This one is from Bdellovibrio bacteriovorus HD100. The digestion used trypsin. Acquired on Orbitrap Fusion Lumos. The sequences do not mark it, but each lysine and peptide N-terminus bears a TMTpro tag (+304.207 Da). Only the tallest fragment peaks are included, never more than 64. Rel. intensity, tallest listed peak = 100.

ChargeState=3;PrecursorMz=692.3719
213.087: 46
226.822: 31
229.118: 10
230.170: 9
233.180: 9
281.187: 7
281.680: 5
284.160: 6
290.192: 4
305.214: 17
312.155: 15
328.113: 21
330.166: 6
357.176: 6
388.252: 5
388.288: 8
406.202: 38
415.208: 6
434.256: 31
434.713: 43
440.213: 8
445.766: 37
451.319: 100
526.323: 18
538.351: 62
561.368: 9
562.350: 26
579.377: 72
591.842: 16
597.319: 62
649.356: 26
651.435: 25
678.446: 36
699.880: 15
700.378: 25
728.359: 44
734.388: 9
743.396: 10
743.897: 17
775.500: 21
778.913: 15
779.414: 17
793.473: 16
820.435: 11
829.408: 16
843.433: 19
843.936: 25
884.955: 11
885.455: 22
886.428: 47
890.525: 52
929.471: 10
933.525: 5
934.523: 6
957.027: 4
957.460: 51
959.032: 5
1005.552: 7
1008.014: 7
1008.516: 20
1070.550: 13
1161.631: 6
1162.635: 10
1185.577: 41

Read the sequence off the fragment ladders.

Given a precursor m/z of 692.3719 and a charge of 3+, the neutral mass equals 2074.094 Da.

y series, C-terminal residue first, counted from water plus a proton (19.018):
y1 451.319: +432.301 = K(+304.21)
y2 579.377: +128.058 = Q
y3 678.446: +99.069 = V
y4 793.473: +115.027 = D
y5 890.525: +97.052 = P
y6 1005.552: +115.027 = D
Spacing between the final y ion and MH+: 1069.55 = an unassigned stretch

The b ladder begins at 1.007 (a proton) and is read from the N-terminus:
b1 434.256: +433.249 = E with the terminal +304.21
b2 597.319: +163.063 = Y
b3 728.359: +131.040 = M
b4 829.408: +101.049 = T
b5 886.428: +57.020 = G
b6 957.460: +71.032 = A
b7 1070.550: +113.090 = L/I
b8 1185.577: +115.027 = D

Calculated mass 2074.090 Da; matched peptide EYMTGALDPDVQK. The steps do not tell L from I, so the letters chosen there are not shown by the ladders.

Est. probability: 99%
Assignments: 213.087 internal DP, 229.118 internal LD, 281.680 y2-NH3++, 290.192 y2++, 305.214 tag ion, 312.155 internal PDV, 328.113 internal DPD, 357.176 internal GALD, 434.256 b1, 440.213 internal PDVQ, 445.766 y5++, 451.319 y1, 561.368 y2-H2O, 562.350 y2-NH3, 579.377 y2, 597.319 b2, 678.446 y3, 728.359 b3, 793.473 y4, 829.408 b4, 886.428 b5, 890.525 y5, 929.471 a6, 957.460 b6, 1005.552 y6, 1070.550 b7, 1185.577 b8
Probably mixed in: DTVEAIIDHPQVK [z=3] - 775.500 y4, 820.435 b5, 933.525 b6, 1161.631 b8